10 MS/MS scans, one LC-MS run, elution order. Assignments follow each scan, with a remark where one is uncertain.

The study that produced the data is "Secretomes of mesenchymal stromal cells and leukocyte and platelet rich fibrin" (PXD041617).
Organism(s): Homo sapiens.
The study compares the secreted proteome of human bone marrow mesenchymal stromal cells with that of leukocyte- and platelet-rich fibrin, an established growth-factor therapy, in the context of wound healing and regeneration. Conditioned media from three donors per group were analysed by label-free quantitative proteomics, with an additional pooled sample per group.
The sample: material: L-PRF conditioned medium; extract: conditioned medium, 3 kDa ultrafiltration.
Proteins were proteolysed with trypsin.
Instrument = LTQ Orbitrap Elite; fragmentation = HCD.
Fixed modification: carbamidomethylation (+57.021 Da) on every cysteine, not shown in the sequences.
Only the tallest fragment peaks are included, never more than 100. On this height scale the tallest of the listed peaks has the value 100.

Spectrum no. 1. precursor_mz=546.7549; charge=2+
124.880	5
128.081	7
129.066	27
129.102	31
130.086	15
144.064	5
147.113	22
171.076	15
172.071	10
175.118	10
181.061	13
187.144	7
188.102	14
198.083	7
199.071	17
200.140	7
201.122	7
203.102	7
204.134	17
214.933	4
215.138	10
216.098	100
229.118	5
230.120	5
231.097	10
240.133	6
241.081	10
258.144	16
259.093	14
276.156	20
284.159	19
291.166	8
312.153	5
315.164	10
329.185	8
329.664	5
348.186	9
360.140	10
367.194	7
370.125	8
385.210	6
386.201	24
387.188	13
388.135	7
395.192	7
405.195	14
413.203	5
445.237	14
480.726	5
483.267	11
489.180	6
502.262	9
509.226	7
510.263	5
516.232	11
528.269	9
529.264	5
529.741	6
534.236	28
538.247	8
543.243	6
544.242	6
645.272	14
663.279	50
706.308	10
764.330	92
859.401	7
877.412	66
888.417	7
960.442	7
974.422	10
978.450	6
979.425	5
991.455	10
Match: TNLTEEEEK
ID confidence: very strong
Cleavages seen: 8 of 8
Source protein: Myosin-9 (MYH9, P35579)
Species: Homo sapiens
Annotation: 129.102 [y1-H2O], 130.086 [y1-NH3], 147.113 [y1], 187.144 [int. LT-CO], 188.102 [a2], 199.071 [b2-NH3], 203.102 [int. TE-CO], 215.138 [int. LT], 216.098 [b2], 231.097 [int. TE], 241.081 [int. EE-H2O], 258.144 [y2-H2O], 259.093 [int. EE], 276.156 [y2], 312.153 [b3-NH3], 329.185 [b3], 360.140 [int. TEE], 370.125 [int. EEE-H2O], 387.188 [y3-H2O], 388.135 [int. EEE], 405.195 [y3], 413.203 [b4-NH3], 489.180 [int. TEEE], 516.232 [y4-H2O], 534.236 [y4], 538.247 [p-NH3++], 645.272 [y5-H2O], 663.279 [y5], 764.330 [y6], 859.401 [y7-H2O], 877.412 [y7], 974.422 [y8-NH3], 991.455 [y8]

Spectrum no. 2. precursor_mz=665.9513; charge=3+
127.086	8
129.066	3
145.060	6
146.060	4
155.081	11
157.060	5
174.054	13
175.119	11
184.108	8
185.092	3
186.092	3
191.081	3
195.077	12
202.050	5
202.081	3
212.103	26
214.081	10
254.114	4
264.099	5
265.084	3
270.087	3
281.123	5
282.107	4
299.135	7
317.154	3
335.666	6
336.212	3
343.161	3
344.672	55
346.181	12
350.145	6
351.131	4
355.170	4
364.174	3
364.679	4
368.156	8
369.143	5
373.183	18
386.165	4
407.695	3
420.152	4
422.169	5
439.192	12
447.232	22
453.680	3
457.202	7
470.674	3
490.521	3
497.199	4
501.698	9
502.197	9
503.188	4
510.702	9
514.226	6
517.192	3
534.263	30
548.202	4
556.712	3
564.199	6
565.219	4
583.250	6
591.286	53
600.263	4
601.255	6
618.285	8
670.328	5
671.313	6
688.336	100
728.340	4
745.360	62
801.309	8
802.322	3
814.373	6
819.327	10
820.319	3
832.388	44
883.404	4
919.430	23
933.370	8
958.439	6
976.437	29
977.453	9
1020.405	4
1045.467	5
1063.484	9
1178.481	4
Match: NPSSAGSW(diox)NSGSSGPGSTGNR
ID confidence: strong
Cleavages seen: 18 of 20
Source protein: Fibrinogen alpha chain (FGA, P02671)
Species: Homo sapiens
Annotation: 127.086 [int. GP-CO], 129.066 [int. AG], 145.060 [int. GS], 155.081 [int. GP], 175.119 [y1], 184.108 [a2], 185.092 [int. PS], 195.077 [b2-NH3], 202.081 [int. NS], 212.103 [b2], 281.123 [b3-H2O], 282.107 [b3-NH3], 299.135 [b3], 335.666 [y7-H2O++], 343.161 [int. PSSA], 344.672 [y7++], 346.181 [y3], 364.174 [y8-H2O++], 368.156 [b4-H2O], 369.143 [b4-NH3], 373.183 [y8++], 386.165 [b4], 407.695 [y9-H2O++], 420.152 [int. SW(diox)N], 439.192 [b5-H2O], 447.232 [y4], 457.202 [b5], 497.199 [b6-NH3], 514.226 [b6], 534.263 [y5], 583.250 [b7-H2O], 591.286 [y6], 601.255 [b7], 670.328 [y7-H2O], 671.313 [y7-NH3], 688.336 [y7], 728.340 [y8-NH3], 745.360 [y8], 801.309 [b8-H2O], 814.373 [y9-H2O], 819.327 [b8], 832.388 [y9], 919.430 [y10], 933.370 [b9], 958.439 [y11-H2O], 976.437 [y11], 1020.405 [b10], 1045.467 [y12-H2O], 1063.484 [y12]

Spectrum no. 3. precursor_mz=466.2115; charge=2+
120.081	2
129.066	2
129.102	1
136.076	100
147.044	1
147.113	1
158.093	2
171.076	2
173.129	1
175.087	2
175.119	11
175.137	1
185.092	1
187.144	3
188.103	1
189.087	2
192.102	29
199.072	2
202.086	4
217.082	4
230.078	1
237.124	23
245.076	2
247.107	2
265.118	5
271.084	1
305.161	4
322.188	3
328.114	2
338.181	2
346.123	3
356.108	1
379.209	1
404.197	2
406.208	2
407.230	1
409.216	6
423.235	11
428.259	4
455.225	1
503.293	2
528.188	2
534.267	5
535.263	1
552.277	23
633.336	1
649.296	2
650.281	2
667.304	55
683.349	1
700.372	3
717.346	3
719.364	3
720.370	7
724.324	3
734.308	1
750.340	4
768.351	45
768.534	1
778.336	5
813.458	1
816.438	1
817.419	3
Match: YTDETFR
ID confidence: very strong
Cleavages seen: 6 of 6
Source protein: Ceruloplasmin (CP, P00450)
Species: Homo sapiens
Annotation: 120.081 [Imm-F], 136.076 [Imm-Y], 158.093 [y1-NH3], 175.119 [y1], 189.087 [int. TD-CO], 199.072 [int. TD-H2O], 217.082 [int. TD], 237.124 [a2], 245.076 [int. DE], 247.107 [b2-H2O], 265.118 [b2], 305.161 [y2-NH3], 322.188 [y2], 328.114 [int. TDE-H2O], 346.123 [int. TDE], 406.208 [y3-NH3], 423.235 [y3], 534.267 [y4-H2O], 552.277 [y4], 649.296 [y5-H2O], 650.281 [y5-NH3], 667.304 [y5], 750.340 [y6-H2O], 768.351 [y6]

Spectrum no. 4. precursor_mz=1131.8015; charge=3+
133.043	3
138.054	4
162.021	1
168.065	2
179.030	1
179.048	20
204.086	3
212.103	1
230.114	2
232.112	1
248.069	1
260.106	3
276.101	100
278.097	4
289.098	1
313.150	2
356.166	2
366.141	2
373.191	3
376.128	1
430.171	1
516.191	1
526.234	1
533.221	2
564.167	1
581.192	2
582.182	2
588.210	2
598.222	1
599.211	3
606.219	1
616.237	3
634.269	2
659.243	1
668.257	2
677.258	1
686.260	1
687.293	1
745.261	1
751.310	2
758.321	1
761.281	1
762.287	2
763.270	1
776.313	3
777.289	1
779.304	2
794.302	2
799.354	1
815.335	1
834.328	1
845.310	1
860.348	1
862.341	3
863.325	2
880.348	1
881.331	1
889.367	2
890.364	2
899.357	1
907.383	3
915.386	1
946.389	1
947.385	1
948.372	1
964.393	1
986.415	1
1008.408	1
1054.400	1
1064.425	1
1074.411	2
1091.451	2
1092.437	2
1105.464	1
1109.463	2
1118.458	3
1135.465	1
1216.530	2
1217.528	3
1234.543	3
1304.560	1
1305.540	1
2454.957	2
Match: QMLCTCLGNGVSCQETAVTQTYGGNSNGEPC
ID confidence: strong
Cleavages seen: 12 of 30
Source protein: Fibronectin (FN1, P02751)
Species: Homo sapiens
Annotation: 133.043 [Imm-C(cam)], 179.048 [y1], 212.103 [int. TQ-H2O], 230.114 [int. TQ], 232.112 [a2], 248.069 [int. SC], 260.106 [b2], 276.101 [y2], 289.098 [int. CQ], 356.166 [b3-NH3], 373.191 [b3], 376.128 [int. SCQ], 516.191 [b4-NH3], 533.221 [b4], 634.269 [b5], 777.289 [y7], 794.302 [b6], 889.367 [b7-H2O], 890.364 [b7-NH3], 907.383 [b7], 946.389 [b8-H2O], 947.385 [b8-NH3], 1054.400 [y10], 1135.465 [b10], 1216.530 [b11-H2O], 1234.543 [b11]

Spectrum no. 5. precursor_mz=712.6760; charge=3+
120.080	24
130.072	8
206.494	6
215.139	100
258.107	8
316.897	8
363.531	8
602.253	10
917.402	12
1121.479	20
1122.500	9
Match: TFSHELSDFGLESTAGEIPV
ID confidence: weak
Annotation: 120.080 [Imm-F], 215.139 [y2], 258.107 [int. AGE], 602.253 [b5], 917.402 [b8], 1121.479 [b10]

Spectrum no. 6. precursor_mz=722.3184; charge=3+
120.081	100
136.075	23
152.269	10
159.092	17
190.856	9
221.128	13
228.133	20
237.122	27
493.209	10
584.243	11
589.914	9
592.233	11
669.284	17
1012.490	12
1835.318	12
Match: INYYDMNAANVGWNNSTFA
ID confidence: weak
Annotation: 120.081 [Imm-F], 136.075 [Imm-Y], 159.092 [Imm-W], 228.133 [b2], 237.122 [y2], 669.284 [b5]

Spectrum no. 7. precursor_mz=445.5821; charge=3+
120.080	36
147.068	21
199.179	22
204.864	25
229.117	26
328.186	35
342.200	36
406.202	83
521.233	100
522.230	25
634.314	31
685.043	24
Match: LDLVFLLDGSSR
ID confidence: strong
Cleavages seen: 5 of 11
Source protein: von Willebrand factor (VWF, P04275)
Species: Homo sapiens
Annotation: 120.080 [Imm-F], 229.117 [b2], 328.186 [int. DLV], 342.200 [b3], 406.202 [y4], 521.233 [y5], 634.314 [y6]

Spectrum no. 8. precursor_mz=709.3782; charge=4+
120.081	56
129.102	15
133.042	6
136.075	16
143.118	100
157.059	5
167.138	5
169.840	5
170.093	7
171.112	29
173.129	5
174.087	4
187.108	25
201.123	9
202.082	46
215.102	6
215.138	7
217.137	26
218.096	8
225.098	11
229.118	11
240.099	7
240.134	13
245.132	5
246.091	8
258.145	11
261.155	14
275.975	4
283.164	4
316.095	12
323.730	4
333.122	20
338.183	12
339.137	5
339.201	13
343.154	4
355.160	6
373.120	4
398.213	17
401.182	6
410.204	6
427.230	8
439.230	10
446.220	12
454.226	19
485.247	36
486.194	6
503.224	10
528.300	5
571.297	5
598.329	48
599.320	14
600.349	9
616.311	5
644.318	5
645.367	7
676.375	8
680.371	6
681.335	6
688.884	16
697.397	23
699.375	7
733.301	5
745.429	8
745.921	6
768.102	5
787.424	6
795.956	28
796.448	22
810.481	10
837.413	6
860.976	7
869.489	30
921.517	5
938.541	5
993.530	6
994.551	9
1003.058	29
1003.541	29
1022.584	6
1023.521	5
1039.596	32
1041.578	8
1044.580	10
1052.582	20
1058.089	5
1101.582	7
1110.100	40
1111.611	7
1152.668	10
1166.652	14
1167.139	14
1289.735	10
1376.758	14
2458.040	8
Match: GISNMLDVN(-nh3)GLFTLSHITQLVLSHNK
ID confidence: moderate
Annotation: 120.081 [Imm-F], 129.102 [y1-H2O], 143.118 [a2], 171.112 [b2], 173.129 [int. IS-CO], 174.087 [int. SN-CO], 187.108 [int. DV-CO], 201.123 [int. IS], 202.082 [int. SN], 215.102 [int. DV], 215.138 [int. TL], 217.137 [int. ML-CO], 218.096 [int. NM-CO], 225.098 [int. SH], 229.118 [int. LD], 240.134 [b3-H2O], 245.132 [int. ML], 246.091 [int. NM], 258.145 [b3], 261.155 [y2], 333.122 [int. SNM], 338.183 [int. LSH], 355.160 [b4-NH3], 398.213 [y3], 439.230 [int. TLSH], 485.247 [y4], 486.194 [b5-NH3], 503.224 [b5], 598.329 [y5], 616.311 [b6], 645.367 [y11++], 680.371 [y6-NH3], 688.884 [y12++], 697.397 [y6], 745.429 [y13++], 787.424 [y14-NH3++], 795.956 [y14++], 810.481 [y7], 860.976 [y15-NH3++], 869.489 [y15++], 921.517 [y8-NH3], 938.541 [y8], 1003.058 [y18++], 1039.596 [y9], 1052.582 [y19++], 1101.582 [y20-NH3++], 1110.100 [y20++], 1152.668 [y10], 1166.652 [y21++], 1289.735 [y11], 1376.758 [y12]

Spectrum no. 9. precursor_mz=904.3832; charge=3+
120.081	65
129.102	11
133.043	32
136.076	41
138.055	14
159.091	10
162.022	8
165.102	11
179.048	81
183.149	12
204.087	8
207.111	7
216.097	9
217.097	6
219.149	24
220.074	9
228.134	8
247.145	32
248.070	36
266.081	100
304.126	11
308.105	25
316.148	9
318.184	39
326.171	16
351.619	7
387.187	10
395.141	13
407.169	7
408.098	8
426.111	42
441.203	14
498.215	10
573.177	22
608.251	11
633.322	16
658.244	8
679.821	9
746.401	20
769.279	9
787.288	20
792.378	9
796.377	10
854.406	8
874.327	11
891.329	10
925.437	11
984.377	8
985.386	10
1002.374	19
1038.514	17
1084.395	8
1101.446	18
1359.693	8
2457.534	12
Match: FVAISDLYEPIDDGCESQVFCSC
ID confidence: strong
Cleavages seen: 9 of 22
Source protein: Rab GDP dissociation inhibitor alpha (GDI1, P31150)
Species: Homo sapiens
Annotation: 120.081 [Imm-F], 133.043 [Imm-C(cam)], 136.076 [Imm-Y], 179.048 [y1], 216.097 [int. SQ], 219.149 [a2], 228.134 [int. QV], 247.145 [b2], 248.070 [y2-H2O], 266.081 [y2], 308.105 [int. FC], 316.148 [int. ISD], 318.184 [b3], 326.171 [int. PID], 387.187 [int. AISD], 395.141 [int. FCS], 408.098 [y3-H2O], 426.111 [y3], 573.177 [y4], 633.322 [b6], 746.401 [b7], 1038.514 [b9]

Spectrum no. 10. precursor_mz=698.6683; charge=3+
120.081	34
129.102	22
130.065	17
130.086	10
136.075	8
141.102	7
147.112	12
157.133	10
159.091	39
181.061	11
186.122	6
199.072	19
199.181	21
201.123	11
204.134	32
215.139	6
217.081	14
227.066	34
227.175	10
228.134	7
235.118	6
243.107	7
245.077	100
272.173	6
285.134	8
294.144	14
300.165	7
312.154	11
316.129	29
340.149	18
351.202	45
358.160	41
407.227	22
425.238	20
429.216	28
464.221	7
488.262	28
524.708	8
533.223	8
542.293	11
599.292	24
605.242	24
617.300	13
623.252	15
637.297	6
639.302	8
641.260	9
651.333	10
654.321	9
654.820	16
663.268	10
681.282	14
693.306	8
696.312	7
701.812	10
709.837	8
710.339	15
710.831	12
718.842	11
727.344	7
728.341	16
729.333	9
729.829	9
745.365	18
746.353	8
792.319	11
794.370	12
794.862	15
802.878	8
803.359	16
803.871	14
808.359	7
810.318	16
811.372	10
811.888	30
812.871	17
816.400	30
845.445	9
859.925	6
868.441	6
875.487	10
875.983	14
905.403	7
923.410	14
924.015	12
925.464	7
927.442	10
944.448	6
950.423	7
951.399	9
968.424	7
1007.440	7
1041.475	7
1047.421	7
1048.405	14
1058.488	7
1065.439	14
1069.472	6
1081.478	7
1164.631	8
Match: EDLIWELLNQAQEHFGK with an aluminium ion in place of three protons (+23.958 Da); the site is not settled
ID confidence: strong
Source protein: Serotransferrin (TF, P02787)
Species: Homo sapiens
Annotation: 120.081 [Imm-F], 129.102 [y1-H2O], 130.086 [y1-NH3], 147.112 [y1], 159.091 [Imm-W], 186.122 [y2-H2O], 199.181 [int. LI-CO], 204.134 [y2], 217.081 [a2], 227.066 [b2-H2O], 227.175 [int. LI], 228.134 [int. LN], 243.107 [int. NQ], 245.077 [b2], 285.134 [int. HF], 340.149 [b3-H2O], 351.202 [y3], 358.160 [b3], 464.221 [y8-NH3++], 488.262 [y4], 599.292 [y5-H2O], 617.300 [y5], 710.339 [y12-H2O++], 710.831 [y12-NH3++], 727.344 [y6-H2O], 728.341 [y6-NH3], 745.365 [y6], 792.319 [b6-H2O], 803.871 [y13-NH3++], 810.318 [b6], 816.400 [y7], 859.925 [y14-H2O++], 905.403 [b7-H2O], 923.410 [b7], 925.464 [y15++], 927.442 [y8-NH3], 944.448 [y8], 1041.475 [y9-NH3], 1058.488 [y9]